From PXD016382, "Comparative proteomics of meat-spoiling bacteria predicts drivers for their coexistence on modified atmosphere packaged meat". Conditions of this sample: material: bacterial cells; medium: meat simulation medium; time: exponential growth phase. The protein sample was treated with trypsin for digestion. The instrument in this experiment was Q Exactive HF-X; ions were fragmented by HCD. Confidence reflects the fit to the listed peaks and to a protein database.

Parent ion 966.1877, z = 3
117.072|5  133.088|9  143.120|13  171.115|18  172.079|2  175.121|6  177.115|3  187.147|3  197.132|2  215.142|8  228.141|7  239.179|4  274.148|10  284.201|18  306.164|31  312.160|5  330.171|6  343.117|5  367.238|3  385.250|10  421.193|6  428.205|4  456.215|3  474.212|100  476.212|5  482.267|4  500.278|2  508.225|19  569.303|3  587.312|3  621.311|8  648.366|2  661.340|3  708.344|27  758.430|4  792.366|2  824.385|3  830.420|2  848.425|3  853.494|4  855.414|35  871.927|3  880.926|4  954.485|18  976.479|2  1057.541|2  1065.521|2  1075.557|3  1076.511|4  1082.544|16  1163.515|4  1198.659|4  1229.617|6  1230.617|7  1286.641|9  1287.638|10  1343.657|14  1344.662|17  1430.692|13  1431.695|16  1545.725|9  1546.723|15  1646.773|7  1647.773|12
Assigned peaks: 648.366 b12++, 661.340 y7, 758.430 b7, 1163.515 y12, 1198.659 b11
Putative IDs:
- KGWATTIPTELPILVISGDQDPVGGM(+15.99)GK: 60%
Neutral mass: 2895.541 Da
Another precursor seems to contribute: GILTDSGGFQVFSLSDMR [z=2] - 171.115 b2, 175.121 y1, 284.201 b3, 306.164 y2, 385.250 b4, 421.193 y3, 500.278 b5, 508.225 y4, 587.312 b6, 621.311 y5, 708.344 y6, 848.425 b9, 855.414 y7, 954.485 y8, 1075.557 b11, 1082.544 y9, 1229.617 y10, 1286.641 y11, 1343.657 y12, 1430.692 y13, 1545.725 y14, 1646.773 y15